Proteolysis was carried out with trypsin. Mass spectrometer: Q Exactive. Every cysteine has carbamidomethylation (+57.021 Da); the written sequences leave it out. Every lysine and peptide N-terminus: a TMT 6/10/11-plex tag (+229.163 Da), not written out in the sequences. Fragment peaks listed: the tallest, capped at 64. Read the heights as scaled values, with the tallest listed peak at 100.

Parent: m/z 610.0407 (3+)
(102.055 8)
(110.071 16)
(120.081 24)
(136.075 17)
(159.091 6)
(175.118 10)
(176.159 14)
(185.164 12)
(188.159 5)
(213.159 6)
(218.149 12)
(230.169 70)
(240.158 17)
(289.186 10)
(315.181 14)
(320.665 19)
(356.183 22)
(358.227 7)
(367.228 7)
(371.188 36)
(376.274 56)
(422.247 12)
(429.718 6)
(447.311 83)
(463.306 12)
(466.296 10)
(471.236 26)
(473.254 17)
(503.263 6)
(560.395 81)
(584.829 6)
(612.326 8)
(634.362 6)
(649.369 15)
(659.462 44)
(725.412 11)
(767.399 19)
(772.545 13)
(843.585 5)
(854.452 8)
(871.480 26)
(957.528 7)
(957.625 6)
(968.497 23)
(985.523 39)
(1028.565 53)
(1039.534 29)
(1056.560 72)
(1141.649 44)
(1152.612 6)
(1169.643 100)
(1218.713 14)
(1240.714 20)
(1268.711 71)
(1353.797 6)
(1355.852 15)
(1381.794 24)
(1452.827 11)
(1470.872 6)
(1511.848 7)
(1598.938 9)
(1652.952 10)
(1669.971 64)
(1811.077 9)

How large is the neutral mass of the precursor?
Multiplying (m/z − 1.00728) by 3 gives a neutral mass of 1827.100 Da.

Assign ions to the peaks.
y1 376.274
y2 447.311
y3 560.395
y4 659.462
y5 772.545
y6 843.585
y7 957.625
y10 1355.852
y11 1470.872
b1 358.227
b2 473.254
b3^2 315.181
b5 871.480
b6 985.523
b7 1056.560
b8 1169.643
b9 1268.711
b10 1381.794
b11 1452.827
b3-NH3 612.326
b4-NH3 725.412
b5-NH3 854.452
b6-NH3 968.497
b7-NH3 1039.534
b8-NH3 1152.612
a6 957.528
a7 1028.565
a8 1141.649
a9 1240.714
a10 1353.797
internal-LV-CO 185.164
internal-LV 213.159
imm. E 102.055
cleaved tag 230.169

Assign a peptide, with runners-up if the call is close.
QDRLENALVLAK (almost certain)

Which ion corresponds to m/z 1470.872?
The peak at m/z 1470.872 is the ion y11, which here means the last 11 residues (DRLENALVLAK), charge 1+.